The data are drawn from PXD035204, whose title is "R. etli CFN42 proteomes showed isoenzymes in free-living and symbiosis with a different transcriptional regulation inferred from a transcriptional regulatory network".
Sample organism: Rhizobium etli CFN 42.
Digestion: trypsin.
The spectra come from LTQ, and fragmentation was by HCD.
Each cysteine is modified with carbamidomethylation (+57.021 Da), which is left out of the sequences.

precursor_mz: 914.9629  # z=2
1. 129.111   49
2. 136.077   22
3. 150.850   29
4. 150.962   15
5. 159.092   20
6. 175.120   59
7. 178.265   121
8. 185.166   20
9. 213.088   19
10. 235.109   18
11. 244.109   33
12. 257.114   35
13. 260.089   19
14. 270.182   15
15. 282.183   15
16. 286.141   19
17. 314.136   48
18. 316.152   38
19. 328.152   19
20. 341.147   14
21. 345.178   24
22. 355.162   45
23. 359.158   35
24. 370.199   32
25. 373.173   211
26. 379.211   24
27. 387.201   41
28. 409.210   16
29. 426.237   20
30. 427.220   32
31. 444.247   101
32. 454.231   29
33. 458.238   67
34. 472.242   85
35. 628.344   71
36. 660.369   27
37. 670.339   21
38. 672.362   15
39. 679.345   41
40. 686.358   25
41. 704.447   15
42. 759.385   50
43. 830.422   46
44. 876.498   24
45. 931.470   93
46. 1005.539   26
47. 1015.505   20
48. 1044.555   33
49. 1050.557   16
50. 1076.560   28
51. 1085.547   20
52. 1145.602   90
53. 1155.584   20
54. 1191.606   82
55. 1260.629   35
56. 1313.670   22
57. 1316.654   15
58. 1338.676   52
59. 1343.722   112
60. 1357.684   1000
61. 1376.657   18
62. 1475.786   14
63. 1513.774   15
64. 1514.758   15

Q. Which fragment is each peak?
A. 175.120 = y1 | 387.201 = y3 | 458.238 = y4 | 628.344 = y6 | 759.385 = y7 | 830.422 = y8 | 931.470 = y9 | 1044.555 = y10 | 1145.602 = y11 | 1260.629 = y12 | 1357.684 = y13 | 679.345 = y13²⁺ | 1513.774 = y15 | 316.152 = b3 | 373.173 = b4 | 472.242 = b5 | 670.339 = y13-H2O²⁺ | 355.162 = b4-H2O | 454.231 = b5-H2O | 345.178 = a4 | 444.247 = a5 | 213.088 = int. PD | 270.182 = int. LGV | 282.183 = int. IAP | 286.141 = int. DLG | 314.136 = int. PDT | 427.220 = int. PDTL

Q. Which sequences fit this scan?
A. SDLGVPDTLTAMGIAPDR
Confidence in the match: 0.99

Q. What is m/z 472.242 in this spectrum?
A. That peak, m/z 472.242, is b5: the first 5 residues (SDLGV), charge 1+.

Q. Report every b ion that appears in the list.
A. b3, b4 and b5.

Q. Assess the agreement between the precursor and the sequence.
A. The calculated m/z comes out at 914.9591, for an error of +4.1 ppm.

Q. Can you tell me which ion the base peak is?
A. The annotation at m/z 1357.684 is y13, which stands for the last 13 residues (PDTLTAMGIAPDR), charge 1+.